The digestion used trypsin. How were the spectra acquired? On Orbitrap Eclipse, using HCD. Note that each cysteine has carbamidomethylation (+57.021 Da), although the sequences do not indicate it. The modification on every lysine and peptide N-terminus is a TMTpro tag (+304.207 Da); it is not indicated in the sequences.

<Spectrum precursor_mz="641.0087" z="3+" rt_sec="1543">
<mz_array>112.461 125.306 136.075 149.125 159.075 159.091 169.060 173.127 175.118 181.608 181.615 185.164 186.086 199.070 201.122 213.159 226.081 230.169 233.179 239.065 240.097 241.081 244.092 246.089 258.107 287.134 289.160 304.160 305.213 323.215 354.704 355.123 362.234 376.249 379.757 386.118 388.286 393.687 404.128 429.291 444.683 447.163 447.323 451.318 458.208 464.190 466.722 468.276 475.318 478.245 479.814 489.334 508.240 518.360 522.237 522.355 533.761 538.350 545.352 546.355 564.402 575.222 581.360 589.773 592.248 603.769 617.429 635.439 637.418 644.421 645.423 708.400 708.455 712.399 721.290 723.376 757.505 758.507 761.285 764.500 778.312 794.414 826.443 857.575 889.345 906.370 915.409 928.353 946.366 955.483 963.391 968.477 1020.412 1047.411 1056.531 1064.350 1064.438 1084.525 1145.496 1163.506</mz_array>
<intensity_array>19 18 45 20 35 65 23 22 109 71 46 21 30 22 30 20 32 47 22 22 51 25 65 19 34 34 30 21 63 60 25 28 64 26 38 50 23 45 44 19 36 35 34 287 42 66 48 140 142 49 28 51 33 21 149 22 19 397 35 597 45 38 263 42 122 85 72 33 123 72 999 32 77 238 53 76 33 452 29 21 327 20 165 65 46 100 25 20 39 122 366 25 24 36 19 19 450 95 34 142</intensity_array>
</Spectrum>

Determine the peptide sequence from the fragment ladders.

The precursor m/z of 641.0087 at charge 3+ translates to a neutral mass of 1920.004 Da.

Start at 19.018 (water plus a proton) and follow the y series from the C-terminus:
y1 175.118: +156.100 = R
y2 304.160: +129.042 = E
y3 464.190: +160.030 = C(+57.02)
y4 592.248: +128.058 = Q
y5 721.290: +129.042 = E
y6 778.312: +57.022 = G
y7 906.370: +128.058 = Q
y8 963.391: +57.021 = G
y9 1064.438: +101.047 = T
y10 1163.506: +99.068 = V
Last y ion to whole peptide (MH+): 757.51 = a gap that this step does not resolve

b series read N-terminus first; origin at a proton (1.007):
b1 362.234: +361.227 = G with the terminal +304.21
b2 475.318: +113.084 = L/I
b3 546.355: +71.037 = A
b4 645.423: +99.068 = V
b5 758.507: +113.084 = L/I
b6 857.575: +99.068 = V

The sequence assigned to this spectrum is GIAVIVTGQGEQCER, and its computed mass is 1920.006 Da. These steps cannot tell L from I.

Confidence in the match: very strong, 99%
What each peak is: b4 (645.423); b3 (546.355); b5 (758.507); y9 (1064.438); y8 (963.391); y6 (778.312); b2 (475.318); y10 (1163.506); y4 (592.248); y1 (175.118); y7 (906.370); a4 (617.429); y3 (464.190); b6 (857.575); b1 (362.234); intact tag (305.213); y5 (721.290); int EQ-H2O (240.097); y7-NH3 (889.345); y8-NH3 (946.366); y4-NH3 (575.222); y7-H2O++ (444.683); y9-NH3 (1047.411); int TG (159.075); y3-NH3 (447.163); y10-H2O (1145.496); a2 (447.323); y2-NH3 (287.134); int EQ (258.107); int GQ (186.086); int VT (201.122); y6-NH3 (761.285); int VT-CO (173.127); y2 (304.160); int VI-CO (185.164); a3 (518.360); int VI (213.159)